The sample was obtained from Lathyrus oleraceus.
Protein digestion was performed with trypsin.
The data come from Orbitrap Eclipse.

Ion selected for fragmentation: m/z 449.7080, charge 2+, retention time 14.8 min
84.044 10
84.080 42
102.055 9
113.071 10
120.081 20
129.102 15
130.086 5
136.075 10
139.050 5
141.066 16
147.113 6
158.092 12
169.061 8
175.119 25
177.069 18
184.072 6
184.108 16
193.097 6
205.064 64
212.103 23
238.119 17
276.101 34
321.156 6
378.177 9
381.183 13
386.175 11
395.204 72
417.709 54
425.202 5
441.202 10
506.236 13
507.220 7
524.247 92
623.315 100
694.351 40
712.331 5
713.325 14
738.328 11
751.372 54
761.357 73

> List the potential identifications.
M[Oxidation]GAVEGYR
Estimated confidence: very high, 99%

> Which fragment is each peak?
84.044: immonium E-H2O, 102.055: immonium E, 136.075: immonium Y, 141.066: b2-CH4SO, 158.092: y1-NH3, 175.119: y1, 177.069: a2, 205.064: b2, 212.103: b3-CH4SO, 276.101: b3, 321.156: y2-NH3, 378.177: y3-NH3, 395.204: y3, 417.709: precursor-CH4SO++, 506.236: y4-H2O, 507.220: y4-NH3, 524.247: y4, 623.315: y5, 694.351: y6, 751.372: y7